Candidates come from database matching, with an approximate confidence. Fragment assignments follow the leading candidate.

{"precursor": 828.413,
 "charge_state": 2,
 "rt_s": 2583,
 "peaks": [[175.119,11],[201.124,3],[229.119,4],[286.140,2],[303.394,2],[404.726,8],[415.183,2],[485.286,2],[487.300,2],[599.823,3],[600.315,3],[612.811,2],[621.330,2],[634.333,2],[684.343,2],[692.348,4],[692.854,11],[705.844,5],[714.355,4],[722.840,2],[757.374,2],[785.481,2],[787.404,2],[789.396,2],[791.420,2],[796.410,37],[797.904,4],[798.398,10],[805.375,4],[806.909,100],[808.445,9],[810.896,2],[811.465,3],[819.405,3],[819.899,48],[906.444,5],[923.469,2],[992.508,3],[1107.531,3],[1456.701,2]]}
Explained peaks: 819.899 -> parent-NH3++, 175.119 -> y1, 808.445 -> y6, 404.726 -> y6++, 705.844 -> y11-NH3++, 906.444 -> y7-NH3, 229.119 -> b2, 714.355 -> y11++, 692.348 -> y5-NH3, 201.124 -> a2, 819.405 -> parent-H2O++, 791.420 -> y6-NH3, 621.330 -> y9++, 286.140 -> b3, 612.811 -> y9-NH3++, 923.469 -> y7, 415.183 -> b4
Ranking:
* VEGEFK[+43.0058]DVTYNRR (prob. 90%)
Formula: C71H110N22O24
Monoisotopic mass: 1654.8063 Da
Cleavages seen: 6 of 12
Species: Methanococcus maripaludis
Measured neutral mass: 1654.811 Da
Order not fixed by the main ion series: V1-E2, F5-K6, V8-R12

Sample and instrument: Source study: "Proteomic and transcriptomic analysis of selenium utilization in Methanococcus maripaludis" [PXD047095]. The sample derives from Methanococcus maripaludis. Sample conditions: strain: JJ (DSM 2067); genome: CP026606; material: cells; medium: McSe medium. The digesting enzyme was trypsin. Recorded with HCD fragmentation (instrument: Q Exactive).